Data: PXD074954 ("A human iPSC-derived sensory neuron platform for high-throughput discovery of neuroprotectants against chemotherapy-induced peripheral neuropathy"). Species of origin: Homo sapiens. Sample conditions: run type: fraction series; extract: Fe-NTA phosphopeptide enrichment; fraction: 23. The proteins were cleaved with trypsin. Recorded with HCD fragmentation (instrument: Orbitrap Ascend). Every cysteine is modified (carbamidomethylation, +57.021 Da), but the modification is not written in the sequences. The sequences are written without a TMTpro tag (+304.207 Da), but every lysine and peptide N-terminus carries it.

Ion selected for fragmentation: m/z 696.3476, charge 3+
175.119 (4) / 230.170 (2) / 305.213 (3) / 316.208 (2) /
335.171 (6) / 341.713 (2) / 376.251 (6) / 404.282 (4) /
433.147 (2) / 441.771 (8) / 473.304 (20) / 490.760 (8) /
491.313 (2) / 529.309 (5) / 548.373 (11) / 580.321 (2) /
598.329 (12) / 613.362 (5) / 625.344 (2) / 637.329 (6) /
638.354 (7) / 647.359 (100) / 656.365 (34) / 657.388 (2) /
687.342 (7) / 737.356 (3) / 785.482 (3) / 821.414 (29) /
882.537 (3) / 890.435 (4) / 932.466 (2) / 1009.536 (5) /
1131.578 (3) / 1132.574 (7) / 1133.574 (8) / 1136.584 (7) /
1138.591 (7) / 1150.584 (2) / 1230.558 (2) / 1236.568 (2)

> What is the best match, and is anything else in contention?
APAS[Phospho]PGAGNPPGT[Phospho]PK
Chance of being right: 0.99
Lower-ranked matches: none

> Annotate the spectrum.
intact tag (305.213), y(3)-H3PO4 2+ (316.208), b(1) (376.251), internal PAS[Phospho]P (433.147), y(6)-H3PO4 2+ (441.771), b(2) (473.304), y(6) 2+ (490.760), y(2) (548.373), b(4)-H3PO4 (613.362), y(5)-H3PO4 (785.482), y(6)-H3PO4 (882.537), b(9)-H3PO4 (1009.536), y(8)-H2O (1133.574)

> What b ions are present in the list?
b1 and b2.

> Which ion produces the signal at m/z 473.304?
m/z 473.304 is b(2): the first 2 residues (AP), charge 1+.

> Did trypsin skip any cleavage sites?
None were missed.